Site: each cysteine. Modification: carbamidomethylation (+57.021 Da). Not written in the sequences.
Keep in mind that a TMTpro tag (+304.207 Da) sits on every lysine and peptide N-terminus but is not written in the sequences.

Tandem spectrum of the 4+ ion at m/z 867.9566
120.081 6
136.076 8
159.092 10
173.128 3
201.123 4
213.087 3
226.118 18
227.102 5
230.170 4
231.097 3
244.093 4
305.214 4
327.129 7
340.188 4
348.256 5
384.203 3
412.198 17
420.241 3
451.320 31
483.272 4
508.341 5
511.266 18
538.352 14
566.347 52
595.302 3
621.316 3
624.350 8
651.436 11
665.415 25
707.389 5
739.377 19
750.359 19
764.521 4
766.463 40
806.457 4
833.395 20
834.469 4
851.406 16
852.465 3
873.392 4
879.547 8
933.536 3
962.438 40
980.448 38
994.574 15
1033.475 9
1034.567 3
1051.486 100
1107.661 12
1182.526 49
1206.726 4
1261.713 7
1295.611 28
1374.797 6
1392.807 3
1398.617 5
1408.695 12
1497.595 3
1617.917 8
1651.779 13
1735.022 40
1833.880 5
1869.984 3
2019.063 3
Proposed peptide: DSGGETEAMLLNETVPQWVIDITVDK, very high, 99%
Chemical formula: C140[13C]14H248N32[15N]4O51S
Calculated monoisotopic mass: 3467.7991 Da
Mass error: -0.5 ppm
Share of listed intensity explained: 80%
Bonds covered: 20 of 25
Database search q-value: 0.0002
Source protein: WD repeat-containing protein 48 (Wdr48, A6I3Y0)
Position in protein: 532-557
Taxon: Rattus norvegicus
Order taken from the database: S2-G4, N12-E13, T14-V15, P16-Q17
Identified fragments: y1 = 451.32, y2 = 566.35, y3 = 665.42, y4 = 766.46, y5 = 879.55, y6 = 994.57, y7 = 1107.66, y8 = 1206.73, y9 = 1392.81, y11 = 1617.92, b1 = 420.24, b4 = 621.32, b5 = 750.36, b6 = 851.41, b7 = 980.45, b8 = 1051.49, b9 = 1182.53, b10 = 1295.61, b11 = 1408.70, b13 = 1651.78, y9-H2O = 1374.80, b6-H2O = 833.40, b7-H2O = 962.44, b8-H2O = 1033.48, b15-H2O = 1833.88, int. TV-CO = 173.13, int. TV = 201.12, int. ET-H2O = 213.09, int. PQ = 226.12, int. ET = 231.10, int. NE = 244.09, int. PQW = 412.20, int. VPQW = 511.27, int. PQWVI = 624.35, int. PQWVID = 739.38, W immonium = 159.09, whole tag = 305.21

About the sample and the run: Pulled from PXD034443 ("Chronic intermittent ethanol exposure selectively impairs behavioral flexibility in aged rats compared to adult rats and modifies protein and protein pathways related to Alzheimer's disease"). Species sampled: Rattus norvegicus. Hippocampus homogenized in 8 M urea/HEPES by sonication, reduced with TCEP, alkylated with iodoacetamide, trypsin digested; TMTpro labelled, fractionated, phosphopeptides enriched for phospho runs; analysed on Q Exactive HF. Sample details: material: hippocampus; time: young adult (8 weeks old at start); tmt mix: ethanol gavage and water gavage rats; fraction: 21. Enzymatic digestion was performed using trypsin. Data acquired on Q Exactive HF.